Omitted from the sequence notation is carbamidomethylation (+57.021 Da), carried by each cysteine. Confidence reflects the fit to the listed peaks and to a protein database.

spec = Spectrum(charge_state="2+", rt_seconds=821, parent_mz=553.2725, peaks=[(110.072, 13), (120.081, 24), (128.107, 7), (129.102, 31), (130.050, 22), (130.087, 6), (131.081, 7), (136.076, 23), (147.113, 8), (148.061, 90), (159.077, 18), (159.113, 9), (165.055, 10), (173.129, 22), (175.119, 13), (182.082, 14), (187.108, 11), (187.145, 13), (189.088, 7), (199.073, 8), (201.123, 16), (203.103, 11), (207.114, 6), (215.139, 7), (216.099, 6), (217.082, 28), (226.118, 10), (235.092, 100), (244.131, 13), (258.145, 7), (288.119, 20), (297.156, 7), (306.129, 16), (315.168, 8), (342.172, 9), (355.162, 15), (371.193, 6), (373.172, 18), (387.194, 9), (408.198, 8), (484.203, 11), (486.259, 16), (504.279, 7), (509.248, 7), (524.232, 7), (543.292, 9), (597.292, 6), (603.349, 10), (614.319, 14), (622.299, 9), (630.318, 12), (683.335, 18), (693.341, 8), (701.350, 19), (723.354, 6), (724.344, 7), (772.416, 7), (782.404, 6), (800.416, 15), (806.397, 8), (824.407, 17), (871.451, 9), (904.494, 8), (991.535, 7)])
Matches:
1) DKEIQSVASE	0.99
PTMs: none; Calculated monoisotopic mass: 1104.5299 Da; Matched intensity: 59%; Backbone bonds with an ion: 8 of 9; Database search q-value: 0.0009; Protein's organism: Saccharomyces cerevisiae; Neutral mass: 1104.530 Da; Order not shown by the fragments: D1-K2
Peak annotations:
- y2, 235.09
- y1, 148.06
- y2-18, 217.08
- y1-18, 130.05
- y3-18, 288.12
- b6, 701.35
- b6-18, 683.34
- b3, 373.17
- int. AS, 159.08
- b4, 486.26
- y3, 306.13
- b7, 800.42
- b3-18, 355.16
- b5, 614.32
- b2, 244.13
- int. SV, 187.11
- b2-18, 226.12
- b8, 871.45
- b6-18^2, 342.17
- y4-18, 387.19
- int. SV-28, 159.11
- int. QSV, 315.17
- int. KE, 258.15
- int. AS-28, 131.08
- a7, 772.42
- int. QSV-18, 297.16
- b7-18, 782.40
- b5-17, 597.29
- int. EIQ, 371.19
- int. QS, 216.10

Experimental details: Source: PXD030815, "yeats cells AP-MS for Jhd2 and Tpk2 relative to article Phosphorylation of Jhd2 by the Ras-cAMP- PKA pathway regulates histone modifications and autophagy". Species: Saccharomyces cerevisiae. The study asks how glucose availability, via the Ras-cAMP-PKA pathway, regulates histone H3K4 trimethylation through phosphorylation of the demethylase Jhd2 by the PKA subunit Tpk2. Affinity purification-mass spectrometry of tagged Jhd2 and Tpk2 from yeast was used to find interacting proteins and to map Jhd2 phosphorylation sites (S321, S340). Conditions of this sample: material: affinity-purified protein complexes from cell lysate; medium: YPD rich medium; time: grown to OD600 1.0; extract: anti-FLAG or IgG bead affinity purification, on-bead trypsin digest. The protein sample was treated with trypsin for digestion. MS/MS on Q Exactive HF, fragmentation by HCD.